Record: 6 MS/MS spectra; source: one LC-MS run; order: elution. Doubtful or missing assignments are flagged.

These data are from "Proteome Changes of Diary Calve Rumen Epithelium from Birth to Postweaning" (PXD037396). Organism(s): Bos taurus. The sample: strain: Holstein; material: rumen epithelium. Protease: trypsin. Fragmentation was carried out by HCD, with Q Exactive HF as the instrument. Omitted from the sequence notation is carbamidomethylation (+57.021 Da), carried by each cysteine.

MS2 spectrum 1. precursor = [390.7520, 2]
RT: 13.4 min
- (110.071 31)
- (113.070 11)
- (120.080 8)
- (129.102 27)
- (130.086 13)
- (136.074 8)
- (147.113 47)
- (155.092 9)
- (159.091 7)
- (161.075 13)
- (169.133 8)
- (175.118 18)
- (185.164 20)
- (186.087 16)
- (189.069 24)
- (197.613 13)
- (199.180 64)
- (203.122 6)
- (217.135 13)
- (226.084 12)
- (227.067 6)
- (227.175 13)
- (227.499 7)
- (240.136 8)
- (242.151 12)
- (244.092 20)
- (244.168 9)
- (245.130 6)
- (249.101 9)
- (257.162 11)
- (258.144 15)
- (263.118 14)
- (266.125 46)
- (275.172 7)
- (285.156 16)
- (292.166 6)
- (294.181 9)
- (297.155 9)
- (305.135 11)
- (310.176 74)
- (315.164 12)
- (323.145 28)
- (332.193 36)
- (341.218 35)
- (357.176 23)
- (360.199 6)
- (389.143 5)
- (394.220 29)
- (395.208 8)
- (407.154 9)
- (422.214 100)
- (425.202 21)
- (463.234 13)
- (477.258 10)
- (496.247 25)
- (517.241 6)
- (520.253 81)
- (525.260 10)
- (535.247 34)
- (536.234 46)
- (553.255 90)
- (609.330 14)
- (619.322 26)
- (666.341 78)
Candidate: VIQVPPK
ID confidence: 0.80
Next best: other (prob. 0.20)
Identified fragments: 129.102 y1-18, 130.086 y1-17, 147.113 y1, 185.164 a2, 244.168 y2, 341.218 b3

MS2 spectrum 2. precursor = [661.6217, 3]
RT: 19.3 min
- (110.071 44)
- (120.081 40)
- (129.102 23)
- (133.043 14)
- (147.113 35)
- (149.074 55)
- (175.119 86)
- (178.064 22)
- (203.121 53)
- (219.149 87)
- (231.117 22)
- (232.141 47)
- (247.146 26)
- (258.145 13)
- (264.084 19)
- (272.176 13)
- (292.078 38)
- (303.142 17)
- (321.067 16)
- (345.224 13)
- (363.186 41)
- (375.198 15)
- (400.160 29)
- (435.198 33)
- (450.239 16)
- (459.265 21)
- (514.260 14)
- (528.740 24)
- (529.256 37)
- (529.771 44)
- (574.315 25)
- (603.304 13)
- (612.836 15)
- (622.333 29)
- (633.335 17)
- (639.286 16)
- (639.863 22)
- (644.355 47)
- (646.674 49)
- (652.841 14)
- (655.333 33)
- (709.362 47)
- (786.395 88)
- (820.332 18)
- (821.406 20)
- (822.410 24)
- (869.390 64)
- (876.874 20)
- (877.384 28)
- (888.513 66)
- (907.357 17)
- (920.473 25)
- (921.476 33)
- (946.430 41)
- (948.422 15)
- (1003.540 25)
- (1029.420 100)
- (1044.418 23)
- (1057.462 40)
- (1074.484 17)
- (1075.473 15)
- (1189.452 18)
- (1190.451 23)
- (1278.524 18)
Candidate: MVLTEMPHHSEEEEER
ID confidence: 0.90
Next best: none found
Organism: Bos taurus
Identified fragments: 110.071 immonium H, 175.119 y1, 203.121 a2, 231.117 b2, 820.332 y6, 876.874 y14^2, 907.357 y7, 1044.418 y8, 1278.524 y10
Probable co-eluting peptide: MCCCSYNIGR (2+), giving 232.141 y2, 292.078 b2, 345.224 y3, 459.265 y4, 709.362 y6, 869.390 y7, 1029.420 y8, 1189.452 y9

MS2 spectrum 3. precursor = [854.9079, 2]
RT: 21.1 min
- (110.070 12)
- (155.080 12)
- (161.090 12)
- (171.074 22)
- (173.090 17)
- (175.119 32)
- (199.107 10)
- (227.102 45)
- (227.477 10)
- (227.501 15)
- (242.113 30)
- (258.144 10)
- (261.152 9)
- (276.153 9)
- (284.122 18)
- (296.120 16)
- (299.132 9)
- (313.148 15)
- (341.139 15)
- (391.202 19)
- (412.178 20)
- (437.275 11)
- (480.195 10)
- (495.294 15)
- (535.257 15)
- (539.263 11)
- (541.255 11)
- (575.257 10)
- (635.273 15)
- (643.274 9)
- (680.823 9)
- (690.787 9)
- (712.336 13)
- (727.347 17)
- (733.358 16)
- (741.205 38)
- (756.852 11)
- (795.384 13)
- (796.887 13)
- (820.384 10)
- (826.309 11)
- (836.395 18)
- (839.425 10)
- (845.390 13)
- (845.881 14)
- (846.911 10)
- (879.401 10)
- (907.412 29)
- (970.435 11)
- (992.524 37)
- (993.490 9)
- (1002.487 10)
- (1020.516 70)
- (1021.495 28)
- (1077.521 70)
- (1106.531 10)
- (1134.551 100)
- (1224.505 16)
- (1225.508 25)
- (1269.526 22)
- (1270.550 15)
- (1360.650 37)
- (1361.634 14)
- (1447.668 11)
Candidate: RYASGPTSSLGGPESTAA
ID confidence: 0.99
Next best: none found
Organism: Bos taurus
Identified fragments: 161.090 y2, 242.113 int SGP, 258.144 int SLG, 284.122 int GPE, 313.148 int ASGP, 341.139 int GGPE, 391.202 b3, 535.257 b5, 539.263 b11^2, 575.257 y6, 680.823 b14^2, 733.358 b7, 820.384 b8, 845.881 parent-18^2, 907.412 b9, 1002.487 b10-18, 1020.516 b10, 1077.521 b11, 1134.551 b12, 1360.650 b14, 1447.668 b15

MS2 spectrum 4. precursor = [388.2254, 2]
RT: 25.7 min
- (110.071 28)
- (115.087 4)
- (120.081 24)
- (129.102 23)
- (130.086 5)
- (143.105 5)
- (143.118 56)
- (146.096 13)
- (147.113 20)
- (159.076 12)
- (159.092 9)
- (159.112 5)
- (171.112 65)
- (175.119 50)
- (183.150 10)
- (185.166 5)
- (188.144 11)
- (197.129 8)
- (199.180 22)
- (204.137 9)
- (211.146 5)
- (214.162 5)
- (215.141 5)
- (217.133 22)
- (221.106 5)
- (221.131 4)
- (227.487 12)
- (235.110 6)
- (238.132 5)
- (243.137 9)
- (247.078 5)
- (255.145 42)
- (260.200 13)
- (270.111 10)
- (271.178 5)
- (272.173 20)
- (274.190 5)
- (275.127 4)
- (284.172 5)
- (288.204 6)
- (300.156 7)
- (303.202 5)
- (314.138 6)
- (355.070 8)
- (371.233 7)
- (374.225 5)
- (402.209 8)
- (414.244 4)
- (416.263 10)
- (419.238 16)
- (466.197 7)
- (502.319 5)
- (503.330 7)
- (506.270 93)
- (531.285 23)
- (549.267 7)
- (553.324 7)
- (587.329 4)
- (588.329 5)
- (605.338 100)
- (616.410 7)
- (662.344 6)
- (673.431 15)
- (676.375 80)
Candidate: VAVSFPR
ID confidence: 0.99
Next best: none found
Organism: Bos taurus
Identified fragments: 120.081 immonium F, 143.118 a2, 171.112 b2, 175.119 y1, 255.145 y2-17, 272.173 y2, 402.209 y3-17, 419.238 y3, 506.270 y4, 587.329 y5-18, 605.338 y5, 676.375 y6

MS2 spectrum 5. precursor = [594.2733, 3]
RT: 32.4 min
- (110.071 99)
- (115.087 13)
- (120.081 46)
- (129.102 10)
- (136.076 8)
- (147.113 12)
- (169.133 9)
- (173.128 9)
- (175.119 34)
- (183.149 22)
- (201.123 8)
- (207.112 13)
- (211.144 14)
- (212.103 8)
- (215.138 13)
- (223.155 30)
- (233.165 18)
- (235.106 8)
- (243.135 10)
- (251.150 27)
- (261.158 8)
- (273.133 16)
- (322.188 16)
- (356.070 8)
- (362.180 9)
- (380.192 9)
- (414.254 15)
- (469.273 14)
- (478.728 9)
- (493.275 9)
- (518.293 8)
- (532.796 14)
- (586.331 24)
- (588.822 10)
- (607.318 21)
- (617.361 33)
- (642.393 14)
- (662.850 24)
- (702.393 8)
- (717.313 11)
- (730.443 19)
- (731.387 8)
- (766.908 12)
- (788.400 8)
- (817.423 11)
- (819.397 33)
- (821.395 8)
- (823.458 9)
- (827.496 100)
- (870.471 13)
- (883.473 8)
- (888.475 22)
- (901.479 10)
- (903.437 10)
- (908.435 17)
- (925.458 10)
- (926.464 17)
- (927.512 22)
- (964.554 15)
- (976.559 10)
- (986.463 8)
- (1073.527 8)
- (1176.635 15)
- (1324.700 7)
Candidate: FSLSDGEHSSAGHFFR
ID confidence: 0.90
Next best: none found
Organism: Bos taurus
Identified fragments: 110.071 immonium H, 120.081 immonium F, 175.119 y1, 207.112 a2, 235.106 b2, 322.188 y2, 717.313 y13^2, 821.395 y7, 908.435 y8
Probable co-eluting peptide: HLEINPDHPIVETLR (3+), giving 251.150 b2, 380.192 b3, 493.275 b4, 518.293 y4, 607.318 b5, 617.361 y5, 730.443 y6, 819.397 b7, 827.496 y7, 964.554 y8, 1176.635 y10

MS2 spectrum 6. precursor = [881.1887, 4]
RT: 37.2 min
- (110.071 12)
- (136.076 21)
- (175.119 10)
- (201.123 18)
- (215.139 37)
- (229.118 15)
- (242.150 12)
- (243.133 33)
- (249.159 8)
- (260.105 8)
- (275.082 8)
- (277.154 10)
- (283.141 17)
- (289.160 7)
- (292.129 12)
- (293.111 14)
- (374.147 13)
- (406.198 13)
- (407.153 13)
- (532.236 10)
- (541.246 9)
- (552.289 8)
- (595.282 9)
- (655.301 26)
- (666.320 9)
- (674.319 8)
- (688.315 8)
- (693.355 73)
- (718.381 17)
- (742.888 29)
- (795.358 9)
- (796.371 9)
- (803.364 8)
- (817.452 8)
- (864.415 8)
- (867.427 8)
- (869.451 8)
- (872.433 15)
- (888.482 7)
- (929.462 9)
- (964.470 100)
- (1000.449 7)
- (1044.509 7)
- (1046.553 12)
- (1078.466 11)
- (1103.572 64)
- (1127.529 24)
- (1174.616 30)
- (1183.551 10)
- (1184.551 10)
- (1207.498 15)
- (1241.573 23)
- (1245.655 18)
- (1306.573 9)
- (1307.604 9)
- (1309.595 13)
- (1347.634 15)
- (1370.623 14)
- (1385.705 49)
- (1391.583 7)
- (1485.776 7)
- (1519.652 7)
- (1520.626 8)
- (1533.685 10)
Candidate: IEPSSSHVAEGQTLDLNCVVPGQPHAQVTWHK
ID confidence: 0.60
Next best: other (prob. 0.40)
Identified fragments: 110.071 immonium H, 215.139 a2, 243.133 b2, 283.141 int PGQ, 374.147 int NCV, 552.289 y9^2, 595.282 int PSSSHV, 693.355 y12^2, 742.888 y13^2, 869.451 y7, 872.433 y15^2, 929.462 y16^2, 1103.572 y9, 1306.573 b13-17, 1385.705 y12